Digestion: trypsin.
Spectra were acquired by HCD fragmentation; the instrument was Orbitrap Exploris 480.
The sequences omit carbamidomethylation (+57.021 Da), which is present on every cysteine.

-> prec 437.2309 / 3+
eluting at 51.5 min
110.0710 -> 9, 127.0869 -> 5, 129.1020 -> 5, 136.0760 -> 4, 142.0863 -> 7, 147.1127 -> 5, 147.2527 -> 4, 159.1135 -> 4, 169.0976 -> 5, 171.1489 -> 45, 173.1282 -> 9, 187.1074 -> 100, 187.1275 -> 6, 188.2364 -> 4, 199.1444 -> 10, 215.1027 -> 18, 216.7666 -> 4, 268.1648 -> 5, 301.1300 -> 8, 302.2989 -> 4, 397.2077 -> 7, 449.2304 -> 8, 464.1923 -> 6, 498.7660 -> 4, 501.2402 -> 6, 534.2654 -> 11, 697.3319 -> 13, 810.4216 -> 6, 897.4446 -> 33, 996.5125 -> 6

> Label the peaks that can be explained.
{"y1+": 147.1127, "y3+": 397.2077, "y4+": 534.2654, "y5+": 697.3319, "y6+": 810.4216, "y7+": 897.4446, "y7++": 449.2304, "y8+": 996.5125, "y8++": 498.7660, "b2+": 215.1027, "y1-H2O+": 129.1020, "a2+": 187.1074, "int. VV-CO": 171.1489, "int. VV": 199.1444, "int. YH": 301.1300, "int. YHY": 464.1923, "imm. H": 110.0710, "imm. Y": 136.0760}

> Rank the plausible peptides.
DVVVSLYHYSK
Confidence: near certain

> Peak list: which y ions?
y1, y3, y4, y5, y6, y7 and y8.